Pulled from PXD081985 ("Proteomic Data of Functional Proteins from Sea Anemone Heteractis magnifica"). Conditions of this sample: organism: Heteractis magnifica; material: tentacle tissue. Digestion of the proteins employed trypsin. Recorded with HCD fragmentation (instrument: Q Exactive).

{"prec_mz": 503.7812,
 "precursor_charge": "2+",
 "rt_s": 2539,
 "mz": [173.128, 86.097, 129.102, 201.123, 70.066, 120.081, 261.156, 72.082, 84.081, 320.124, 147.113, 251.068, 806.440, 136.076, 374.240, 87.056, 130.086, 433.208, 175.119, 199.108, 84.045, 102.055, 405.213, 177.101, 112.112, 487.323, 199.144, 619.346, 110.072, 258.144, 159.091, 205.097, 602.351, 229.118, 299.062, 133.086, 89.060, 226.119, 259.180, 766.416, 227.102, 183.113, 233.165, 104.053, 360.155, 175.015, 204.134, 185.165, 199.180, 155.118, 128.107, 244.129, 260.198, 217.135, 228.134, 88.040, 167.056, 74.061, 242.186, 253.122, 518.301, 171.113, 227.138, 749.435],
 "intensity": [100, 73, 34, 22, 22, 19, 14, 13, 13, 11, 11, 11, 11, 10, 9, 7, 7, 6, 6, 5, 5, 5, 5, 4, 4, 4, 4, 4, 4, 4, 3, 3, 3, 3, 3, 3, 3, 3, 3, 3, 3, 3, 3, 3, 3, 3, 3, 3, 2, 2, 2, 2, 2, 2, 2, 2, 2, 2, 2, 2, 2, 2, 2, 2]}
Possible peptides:
1. SLGFDILNK (almost certain)
Molecular formula: C46H75N11O14
Monoisotopic mass: 1005.5495 Da
Explained intensity: 70%
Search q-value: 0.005
Precursor neutral mass: 1005.548 Da
Termini: one end was not made by the enzyme
Ions assigned:
  147.113 y1
  261.156 y2
  374.240 y3
  487.323 y4
  602.351 y5
  806.440 y7
  201.123 b2
  258.144 b3
  405.213 b4
  129.102 y1-18
  130.086 y1-17
  244.129 y2-17
  183.113 b2-18
  173.128 a2
  171.113 int(LG)
  177.101 int(GF-28)
  205.097 int(GF)
  228.134 int(LN)
  229.118 int(DI)
  320.124 int(GFD)
  433.208 int(LGFD)
  84.081 immonium K-17
  86.097 immonium L/I
  87.056 immonium N
  88.040 immonium D
  120.081 immonium F